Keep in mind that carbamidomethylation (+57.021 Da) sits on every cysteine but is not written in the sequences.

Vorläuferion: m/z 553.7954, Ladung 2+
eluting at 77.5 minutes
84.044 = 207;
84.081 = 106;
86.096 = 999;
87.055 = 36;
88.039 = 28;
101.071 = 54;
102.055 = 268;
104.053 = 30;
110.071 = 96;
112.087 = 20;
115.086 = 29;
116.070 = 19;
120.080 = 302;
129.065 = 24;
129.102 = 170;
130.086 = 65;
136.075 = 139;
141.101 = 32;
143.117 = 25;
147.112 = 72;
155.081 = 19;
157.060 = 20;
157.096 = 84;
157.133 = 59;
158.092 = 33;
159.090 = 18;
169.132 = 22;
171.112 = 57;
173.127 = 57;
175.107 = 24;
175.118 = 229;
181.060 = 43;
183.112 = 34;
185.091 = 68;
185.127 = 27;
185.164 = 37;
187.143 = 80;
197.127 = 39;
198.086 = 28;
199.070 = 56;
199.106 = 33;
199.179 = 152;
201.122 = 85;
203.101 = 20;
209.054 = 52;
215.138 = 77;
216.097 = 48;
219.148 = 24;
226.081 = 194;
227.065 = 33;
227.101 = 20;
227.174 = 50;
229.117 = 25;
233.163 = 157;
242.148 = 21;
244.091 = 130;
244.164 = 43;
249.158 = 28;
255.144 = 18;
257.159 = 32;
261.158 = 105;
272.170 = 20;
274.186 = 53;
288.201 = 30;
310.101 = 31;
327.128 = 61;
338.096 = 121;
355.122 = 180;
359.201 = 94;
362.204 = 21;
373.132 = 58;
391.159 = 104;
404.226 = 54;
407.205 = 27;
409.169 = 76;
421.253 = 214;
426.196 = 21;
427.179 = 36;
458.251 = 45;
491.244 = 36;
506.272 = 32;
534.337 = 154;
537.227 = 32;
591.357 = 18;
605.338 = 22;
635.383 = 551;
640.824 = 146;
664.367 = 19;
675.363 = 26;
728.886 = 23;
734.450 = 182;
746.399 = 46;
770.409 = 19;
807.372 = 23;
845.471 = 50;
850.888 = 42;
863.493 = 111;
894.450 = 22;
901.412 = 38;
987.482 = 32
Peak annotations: immonium E-18 at 84.044; immonium L/I at 86.096; immonium N at 87.055; a1 at 102.055; immonium R-17 at 112.087; immonium F at 120.080; y1-17 at 158.092; VT-28 internal at 173.127; y1 at 175.118; VT-18 internal at 183.112; TI-28 internal at 187.143; TI-18 internal at 197.127; VT internal at 201.122; TI internal at 215.138; a2 at 216.097; b2-18 at 226.081; b2-17 at 227.065; EV internal at 229.117; IF-28 internal at 233.163; b2 at 244.091; y2-17 at 257.159; IF internal at 261.158; y2 at 274.186; b3-18 at 355.122; TIF internal at 362.204; b3 at 373.132; y3-17 at 404.226; y3 at 421.253; y4 at 534.337; y5 at 635.383; y6 at 734.450; y7 at 863.493
Shortlist:
#1 ENEVTIFVR: 99%
Chemical formula: C49H79N13O16 | Precursor mass error: -0.5 ppm | Matched intensity: 60% | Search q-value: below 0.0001 | Source protein: ATP-citrate synthase (ACLY, A0A671Y249) | Residues: 371-379 | Neutral mass: 1105.576 Da

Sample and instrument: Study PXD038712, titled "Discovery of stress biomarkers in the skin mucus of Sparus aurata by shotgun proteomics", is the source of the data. In terms of species, the sample is from Sparus aurata. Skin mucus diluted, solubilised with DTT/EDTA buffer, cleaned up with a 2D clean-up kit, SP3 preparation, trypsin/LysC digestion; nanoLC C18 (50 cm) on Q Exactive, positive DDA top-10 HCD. The sample: material: skin mucus; treatment: hypoxia. Protease for the digest: trypsin. Data acquired on Q Exactive.